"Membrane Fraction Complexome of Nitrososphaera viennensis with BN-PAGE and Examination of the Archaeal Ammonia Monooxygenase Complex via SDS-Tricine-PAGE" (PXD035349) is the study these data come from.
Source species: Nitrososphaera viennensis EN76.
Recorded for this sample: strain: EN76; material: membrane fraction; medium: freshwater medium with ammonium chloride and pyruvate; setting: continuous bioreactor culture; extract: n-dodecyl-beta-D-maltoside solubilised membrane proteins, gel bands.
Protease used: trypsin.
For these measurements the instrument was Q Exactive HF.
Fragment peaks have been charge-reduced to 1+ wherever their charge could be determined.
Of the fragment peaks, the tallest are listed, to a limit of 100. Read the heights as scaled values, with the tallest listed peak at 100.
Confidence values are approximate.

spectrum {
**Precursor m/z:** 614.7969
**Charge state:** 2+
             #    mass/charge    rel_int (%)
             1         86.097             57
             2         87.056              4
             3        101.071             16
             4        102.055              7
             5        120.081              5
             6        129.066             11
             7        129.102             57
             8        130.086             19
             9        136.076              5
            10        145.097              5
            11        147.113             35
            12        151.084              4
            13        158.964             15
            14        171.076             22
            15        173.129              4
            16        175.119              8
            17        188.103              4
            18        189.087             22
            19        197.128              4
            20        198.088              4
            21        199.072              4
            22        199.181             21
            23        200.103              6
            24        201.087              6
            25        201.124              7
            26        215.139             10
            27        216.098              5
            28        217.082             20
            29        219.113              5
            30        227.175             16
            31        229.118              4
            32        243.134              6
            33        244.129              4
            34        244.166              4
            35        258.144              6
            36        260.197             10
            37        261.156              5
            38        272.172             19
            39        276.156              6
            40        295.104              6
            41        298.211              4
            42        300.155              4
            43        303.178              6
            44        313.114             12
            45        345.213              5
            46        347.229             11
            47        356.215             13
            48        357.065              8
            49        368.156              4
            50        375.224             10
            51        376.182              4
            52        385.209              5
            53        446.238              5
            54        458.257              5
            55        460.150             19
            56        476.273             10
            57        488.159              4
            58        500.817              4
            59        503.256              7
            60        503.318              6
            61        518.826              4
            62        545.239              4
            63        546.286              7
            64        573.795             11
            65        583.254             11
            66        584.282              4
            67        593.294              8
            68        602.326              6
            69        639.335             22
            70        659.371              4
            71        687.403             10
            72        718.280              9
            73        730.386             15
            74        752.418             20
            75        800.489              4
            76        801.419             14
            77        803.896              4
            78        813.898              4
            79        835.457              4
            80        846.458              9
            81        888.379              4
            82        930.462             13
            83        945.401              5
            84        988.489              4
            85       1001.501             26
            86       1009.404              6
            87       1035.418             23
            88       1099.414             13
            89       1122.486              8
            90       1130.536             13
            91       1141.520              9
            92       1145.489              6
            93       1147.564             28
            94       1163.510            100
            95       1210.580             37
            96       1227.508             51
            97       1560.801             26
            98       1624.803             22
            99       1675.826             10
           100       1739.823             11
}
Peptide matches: {"QSNM(+15.99)LYESIK": "99%"}
Mods: oxidation on M4; Chemical formula: C52H85N13O19S; Calculated mass: 1227.5805 Da; Precursor mass error: -1.1 ppm; Explained intensity: 27%; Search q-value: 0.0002; Residues the ladder does not order: Q1-S2, N3-M4
Peaks accounted for: Imm-L/I 86.097 | y1-H2O 129.102 | y1 147.113 | y5 639.335 | y6 752.418 | b4-NH3 460.150 | y1-NH3 130.086 | a1 101.071 | b3-NH3 313.114 | y3 347.229 | y2 260.197 | y4 476.273 | Imm-E 102.055 | b2 216.098 | y4-H2O 458.257 | Imm-Y 136.076 | a2 188.103 | b2-NH3 199.072 | b2-H2O 198.088 | y7-CH4SO 835.457 | Imm-N 87.056